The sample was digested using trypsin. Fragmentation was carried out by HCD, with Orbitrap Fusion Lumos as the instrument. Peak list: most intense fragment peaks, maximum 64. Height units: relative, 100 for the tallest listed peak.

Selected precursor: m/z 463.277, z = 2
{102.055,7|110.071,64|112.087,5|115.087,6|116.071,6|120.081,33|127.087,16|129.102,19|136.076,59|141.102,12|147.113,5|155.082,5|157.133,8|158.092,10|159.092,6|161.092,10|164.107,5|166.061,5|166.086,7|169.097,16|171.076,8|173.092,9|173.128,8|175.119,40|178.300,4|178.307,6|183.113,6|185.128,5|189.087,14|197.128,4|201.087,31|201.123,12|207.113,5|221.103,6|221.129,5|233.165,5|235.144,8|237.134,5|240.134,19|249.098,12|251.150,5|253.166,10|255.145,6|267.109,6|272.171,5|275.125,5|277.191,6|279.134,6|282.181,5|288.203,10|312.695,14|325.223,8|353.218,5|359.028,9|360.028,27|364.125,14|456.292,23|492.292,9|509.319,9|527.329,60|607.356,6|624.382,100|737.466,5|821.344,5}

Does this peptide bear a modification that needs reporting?
None to report.

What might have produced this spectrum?
TSIPAAIRP (prob. 0.99)

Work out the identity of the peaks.
112.087: immonium R-NH3
116.071: y(1)
161.092: a(2)
171.076: b(2)-H2O
189.087: b(2)
240.134: internal PAA
255.145: y(2)-NH3
272.171: y(2)
282.181: internal IPA
312.695: y(6)++
353.218: internal IPAA
456.292: y(4)
509.319: internal PAAIR
527.329: y(5)
607.356: y(6)-NH3
624.382: y(6)
737.466: y(7)

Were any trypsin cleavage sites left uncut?
No, none.

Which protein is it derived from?
CLIC N-terminal domain-containing protein (O3P69_008440, A0AAW0SLK4), residues 316 to 324.

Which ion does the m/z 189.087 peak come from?
For m/z 189.087, the assignment is b(2): the first 2 residues (TS), charge 1+.